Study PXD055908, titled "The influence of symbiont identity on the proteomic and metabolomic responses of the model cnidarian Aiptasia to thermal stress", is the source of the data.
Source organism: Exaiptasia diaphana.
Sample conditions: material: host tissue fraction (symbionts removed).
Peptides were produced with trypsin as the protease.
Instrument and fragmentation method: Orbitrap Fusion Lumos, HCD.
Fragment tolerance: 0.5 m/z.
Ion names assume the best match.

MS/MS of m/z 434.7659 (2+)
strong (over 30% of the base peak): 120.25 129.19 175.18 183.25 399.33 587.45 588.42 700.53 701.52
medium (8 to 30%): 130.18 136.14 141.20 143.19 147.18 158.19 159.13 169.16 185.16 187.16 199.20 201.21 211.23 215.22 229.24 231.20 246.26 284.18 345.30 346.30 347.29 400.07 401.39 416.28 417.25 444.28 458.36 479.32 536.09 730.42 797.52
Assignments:
- 587.45: y5
- 700.53: y6
- 175.18: y1
- 399.33: y7++
- 588.42: y5 isotope
- 701.52: y6 isotope
- 141.20: a2
- 169.16: b2
- 401.39: y3
- 797.52: y7
- 158.19: y1-NH3
Peptide: APIGELLR, probability 0.99
Formula: C39H69N11O11; Theoretical neutral mass: 867.5178 Da; Error: -0.6 ppm; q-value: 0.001; Protein's organism: Exaiptasia diaphana; Neutral mass: 867.517 Da; Order not fixed by the main ion series: G4-E5